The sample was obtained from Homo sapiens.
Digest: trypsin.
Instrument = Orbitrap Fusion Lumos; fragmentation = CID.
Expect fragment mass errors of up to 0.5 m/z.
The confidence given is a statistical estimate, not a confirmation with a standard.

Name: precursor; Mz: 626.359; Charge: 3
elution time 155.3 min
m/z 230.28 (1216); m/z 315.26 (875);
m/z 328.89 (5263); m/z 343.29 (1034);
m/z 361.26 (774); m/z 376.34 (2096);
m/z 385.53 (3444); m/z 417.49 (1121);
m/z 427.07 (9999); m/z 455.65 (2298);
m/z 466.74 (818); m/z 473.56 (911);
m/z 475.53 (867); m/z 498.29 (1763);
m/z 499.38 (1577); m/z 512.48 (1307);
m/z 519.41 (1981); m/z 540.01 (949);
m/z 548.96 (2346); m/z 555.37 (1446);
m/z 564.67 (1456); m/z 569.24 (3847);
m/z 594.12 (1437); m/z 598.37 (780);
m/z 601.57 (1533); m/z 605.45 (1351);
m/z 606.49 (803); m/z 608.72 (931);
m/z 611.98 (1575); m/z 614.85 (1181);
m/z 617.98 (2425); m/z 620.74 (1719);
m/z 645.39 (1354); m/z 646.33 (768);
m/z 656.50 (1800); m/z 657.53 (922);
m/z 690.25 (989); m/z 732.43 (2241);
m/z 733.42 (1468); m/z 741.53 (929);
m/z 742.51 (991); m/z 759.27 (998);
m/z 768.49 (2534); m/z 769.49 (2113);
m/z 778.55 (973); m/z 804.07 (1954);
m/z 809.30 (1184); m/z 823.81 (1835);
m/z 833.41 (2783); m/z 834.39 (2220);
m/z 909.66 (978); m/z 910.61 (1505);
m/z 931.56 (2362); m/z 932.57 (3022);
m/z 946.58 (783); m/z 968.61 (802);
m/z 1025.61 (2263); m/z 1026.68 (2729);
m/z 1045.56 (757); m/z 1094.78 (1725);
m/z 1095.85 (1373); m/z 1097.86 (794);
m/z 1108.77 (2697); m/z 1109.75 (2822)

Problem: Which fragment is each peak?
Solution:
* 328.89 = b(4)++
* 385.53 = y(3)+ or b(5)++
* 427.07 = b(6)++
* 455.65 = b(7)++
* 512.48 = b(9)++
* 519.41 = b(3)+
* 569.24 = b(10)++
* 620.74 = prec-H2O+++
* 656.50 = b(4)+
* 657.53 = b(4)+ 13C
* 690.25 = b(12)++
* 741.53 = y(6)+
* 909.66 = b(7)+
* 968.61 = y(9)+
* 1025.61 = y(10)+
* 1108.77 = y(11)+

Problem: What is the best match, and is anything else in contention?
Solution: [+229.1629]-AFAHIT[-18.0106]GGGLLENIPR - 90%

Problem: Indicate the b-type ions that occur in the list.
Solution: b3, b4, b6, b7, b9, b10 and b12.